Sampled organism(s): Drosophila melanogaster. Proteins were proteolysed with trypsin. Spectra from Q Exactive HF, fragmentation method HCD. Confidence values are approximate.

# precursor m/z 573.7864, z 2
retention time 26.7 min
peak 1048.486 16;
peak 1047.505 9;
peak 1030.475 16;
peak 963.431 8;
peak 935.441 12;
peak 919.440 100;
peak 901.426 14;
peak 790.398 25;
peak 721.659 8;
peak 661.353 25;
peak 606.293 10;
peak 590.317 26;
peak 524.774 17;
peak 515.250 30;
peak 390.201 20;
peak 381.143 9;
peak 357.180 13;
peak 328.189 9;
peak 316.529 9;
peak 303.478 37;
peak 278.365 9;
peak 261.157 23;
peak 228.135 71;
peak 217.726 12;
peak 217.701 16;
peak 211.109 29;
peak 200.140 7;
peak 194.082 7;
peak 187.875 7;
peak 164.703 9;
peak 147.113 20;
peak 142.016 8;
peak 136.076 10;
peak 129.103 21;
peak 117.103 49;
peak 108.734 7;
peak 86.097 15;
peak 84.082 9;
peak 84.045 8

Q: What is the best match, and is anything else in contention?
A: VQEEASLENK [high]

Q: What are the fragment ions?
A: 84.05 (imm. E-H2O), 84.08 (imm. K-NH3), 86.10 (imm. L/I), 129.10 (y1-H2O), 147.11 (y1), 200.14 (a2), 211.11 (b2-NH3), 228.14 (b2), 261.16 (y2), 357.18 (b3), 390.20 (y3), 515.25 (y9-H2O^2), 590.32 (y5), 661.35 (y6), 790.40 (y7), 901.43 (y8-H2O), 919.44 (y8), 1030.48 (y9-NH3), 1047.51 (y9)